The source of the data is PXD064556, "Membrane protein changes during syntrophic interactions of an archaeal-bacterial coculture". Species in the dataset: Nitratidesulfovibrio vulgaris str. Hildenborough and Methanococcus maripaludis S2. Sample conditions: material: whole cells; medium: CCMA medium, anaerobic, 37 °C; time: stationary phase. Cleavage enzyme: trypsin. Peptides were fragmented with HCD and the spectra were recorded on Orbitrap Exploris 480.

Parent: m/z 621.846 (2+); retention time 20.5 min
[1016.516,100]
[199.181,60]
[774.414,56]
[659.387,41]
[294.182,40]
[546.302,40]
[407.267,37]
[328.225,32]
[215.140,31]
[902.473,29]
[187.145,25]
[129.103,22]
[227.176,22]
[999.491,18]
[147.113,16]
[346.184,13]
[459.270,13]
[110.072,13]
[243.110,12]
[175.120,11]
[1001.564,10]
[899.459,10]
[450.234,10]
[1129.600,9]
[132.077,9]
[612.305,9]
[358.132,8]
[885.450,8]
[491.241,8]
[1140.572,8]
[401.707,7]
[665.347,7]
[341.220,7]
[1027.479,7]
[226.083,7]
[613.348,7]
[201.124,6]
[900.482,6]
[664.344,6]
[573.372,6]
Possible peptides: {"IINQDLSINGR": "highly likely, 95%"}
Backbone bonds with an ion: 9 of 10; Order not fixed by the main ion series: N9-G10
Peak assignments: y1 (175.12) | a2 (199.18) | LS internal (201.12) | b2 (227.18) | NQ internal (243.11) | b3 (341.22) | y3 (346.18) | y4 (459.27) | y5 (546.30) | y6 (659.39) | y7 (774.41) | y8-17 (885.45) | y8 (902.47) | y9-17 (999.49) | y9 (1016.52) | y10 (1129.60)